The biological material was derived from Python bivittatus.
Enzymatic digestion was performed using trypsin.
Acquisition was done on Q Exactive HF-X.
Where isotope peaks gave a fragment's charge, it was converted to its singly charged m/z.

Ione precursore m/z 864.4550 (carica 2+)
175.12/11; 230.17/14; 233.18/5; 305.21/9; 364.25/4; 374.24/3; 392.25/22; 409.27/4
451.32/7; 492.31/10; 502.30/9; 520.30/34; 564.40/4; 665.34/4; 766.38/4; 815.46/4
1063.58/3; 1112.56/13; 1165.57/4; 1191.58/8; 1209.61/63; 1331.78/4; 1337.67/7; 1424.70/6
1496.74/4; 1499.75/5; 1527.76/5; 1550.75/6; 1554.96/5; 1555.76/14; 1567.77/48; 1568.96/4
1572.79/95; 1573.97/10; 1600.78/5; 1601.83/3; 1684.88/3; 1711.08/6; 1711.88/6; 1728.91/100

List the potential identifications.
[TMTpro]-SQPPTFTYAQQR
Probability: 0.99

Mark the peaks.
mz,ion
175.12,y1
665.34,y5
766.38,y6
392.25,b1
520.30,b2
815.46,b5
1063.58,b7
1191.58,y10-NH3
502.30,b2-H2O
1209.61,b8-NH3
364.25,a1
492.31,a2
305.21,tag ion

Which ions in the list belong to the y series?
y1, y5 and y6.